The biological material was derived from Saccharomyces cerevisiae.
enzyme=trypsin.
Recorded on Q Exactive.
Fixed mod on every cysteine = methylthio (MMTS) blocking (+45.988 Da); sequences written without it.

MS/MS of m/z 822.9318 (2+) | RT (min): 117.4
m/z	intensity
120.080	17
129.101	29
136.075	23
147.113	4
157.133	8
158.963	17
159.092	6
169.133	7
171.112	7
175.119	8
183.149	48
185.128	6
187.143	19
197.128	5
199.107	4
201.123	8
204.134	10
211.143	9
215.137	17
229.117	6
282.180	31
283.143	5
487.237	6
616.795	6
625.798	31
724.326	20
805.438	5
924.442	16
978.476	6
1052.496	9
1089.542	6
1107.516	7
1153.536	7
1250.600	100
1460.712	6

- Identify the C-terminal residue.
  Arginine (R).

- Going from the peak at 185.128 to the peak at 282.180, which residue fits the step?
  Taking the difference yields 97.052, in agreement with proline (P), residue mass 97.053.

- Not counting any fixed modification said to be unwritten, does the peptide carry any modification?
  No, none to report.

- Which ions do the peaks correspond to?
  175.119: y1 +R, 724.326: y6, 924.442: y8 +SL, 1052.496: y9 +Q, 1153.536: y10 +T, 1250.600: y11 +P, 625.798: y11^2, 1460.712: y13 +PI, 185.128: b2 +AL, 282.180: b3 +P, 616.795: y11-H2O^2, 157.133: a2, 171.112: internal LG, 183.149: internal LP-CO, 199.107: internal PT, 201.123: internal SL, 211.143: internal LP, 136.075: Y immonium

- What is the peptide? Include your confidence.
  ALPIPTQSLGEYAER
Match confidence: secure, 99%

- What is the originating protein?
  Serine/threonine-protein kinase TOR1 (TOR1, P35169), residues 1324 to 1338.

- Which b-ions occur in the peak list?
  b2 and b3.

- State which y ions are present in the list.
  y1, y6, y8, y9, y10, y11 and y13.

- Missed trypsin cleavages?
  No site was missed.